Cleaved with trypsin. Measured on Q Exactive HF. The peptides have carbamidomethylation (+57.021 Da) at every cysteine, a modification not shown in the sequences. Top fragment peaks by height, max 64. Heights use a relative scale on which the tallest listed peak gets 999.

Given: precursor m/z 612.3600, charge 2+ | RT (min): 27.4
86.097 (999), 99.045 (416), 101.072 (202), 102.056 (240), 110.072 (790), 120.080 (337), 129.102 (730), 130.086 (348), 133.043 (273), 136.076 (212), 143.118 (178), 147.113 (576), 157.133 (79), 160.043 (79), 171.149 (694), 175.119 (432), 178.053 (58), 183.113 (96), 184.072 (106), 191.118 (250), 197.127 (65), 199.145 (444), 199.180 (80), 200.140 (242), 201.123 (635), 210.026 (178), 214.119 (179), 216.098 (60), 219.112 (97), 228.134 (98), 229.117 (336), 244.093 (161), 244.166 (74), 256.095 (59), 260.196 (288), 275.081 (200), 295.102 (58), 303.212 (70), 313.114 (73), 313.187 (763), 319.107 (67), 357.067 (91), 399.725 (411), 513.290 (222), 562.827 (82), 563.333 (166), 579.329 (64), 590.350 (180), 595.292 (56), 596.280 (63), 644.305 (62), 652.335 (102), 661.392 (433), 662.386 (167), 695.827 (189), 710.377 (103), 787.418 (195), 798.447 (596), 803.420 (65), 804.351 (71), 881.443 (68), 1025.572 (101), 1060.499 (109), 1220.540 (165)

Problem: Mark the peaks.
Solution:
147.113 y(1) +K
260.196 y(2) +L
590.350 y(5) +TTQ
661.392 y(6) +A
798.447 y(7) +H
399.725 y(7)++
1025.572 y(9) +NI
513.290 y(9)++
562.827 y(10)++ +V
199.145 b(2) +VV
313.187 b(3) +N
563.333 b(5) +IH
129.102 y(1)-H2O
130.086 y(1)-NH3
171.149 a(2)
200.140 internal-NI-CO
214.119 internal-VN
228.134 internal-NI
86.097 imm L/I
101.072 imm Q
110.072 imm H

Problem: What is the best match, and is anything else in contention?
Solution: VVNIHATTQLK (confidence 99%)

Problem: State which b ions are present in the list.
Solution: b2, b3 and b5.